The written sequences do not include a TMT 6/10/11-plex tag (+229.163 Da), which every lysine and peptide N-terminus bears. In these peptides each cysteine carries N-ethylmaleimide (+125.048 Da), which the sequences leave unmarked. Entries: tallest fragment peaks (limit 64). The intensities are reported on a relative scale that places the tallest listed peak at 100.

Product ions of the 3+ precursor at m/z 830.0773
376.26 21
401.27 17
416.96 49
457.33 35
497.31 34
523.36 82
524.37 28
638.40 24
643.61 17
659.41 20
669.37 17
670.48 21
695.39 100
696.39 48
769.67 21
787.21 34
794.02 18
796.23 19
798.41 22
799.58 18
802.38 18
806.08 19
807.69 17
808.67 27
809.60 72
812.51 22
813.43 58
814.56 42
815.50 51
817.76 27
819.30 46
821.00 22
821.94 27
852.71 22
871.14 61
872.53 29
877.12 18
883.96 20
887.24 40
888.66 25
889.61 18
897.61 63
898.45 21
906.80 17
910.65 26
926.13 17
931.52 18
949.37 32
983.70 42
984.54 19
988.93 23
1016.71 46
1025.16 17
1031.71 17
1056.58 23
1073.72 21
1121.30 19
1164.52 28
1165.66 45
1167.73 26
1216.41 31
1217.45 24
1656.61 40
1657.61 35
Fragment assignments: 376.26 y1; 523.36 y2; 638.40 y3; 695.39 y4; 416.96 y5^2; 931.52 y6; 809.60 y11^2; 910.65 y13^2; 1016.71 y15^2; 457.33 b2; 669.37 b4; 871.14 b6; 1216.41 b9; 1656.61 b12; 897.61 b13^2; 926.13 b14^2; 983.70 b15^2; 524.37 y2 13C; 696.39 y4 13C; 1217.45 b9 13C; 1657.61 b12 13C
Best match: NLPDSDSEECLVHGDFK
Confidence in the match: 99%
Modified residues: only the fixed ones | Chemical formula: C102[13C]8H168N24[15N]2O37S | Calculated monoisotopic mass: 2487.1994 Da | Share of listed intensity explained: 45% | Precursor neutral mass: 2487.210 Da

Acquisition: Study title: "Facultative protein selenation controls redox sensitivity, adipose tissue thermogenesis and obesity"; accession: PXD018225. Sample from Mus musculus. The digestion used trypsin. Fragmentation by CID; spectra measured on LTQ Orbitrap Velos. Expect fragment mass errors of up to 0.5 m/z.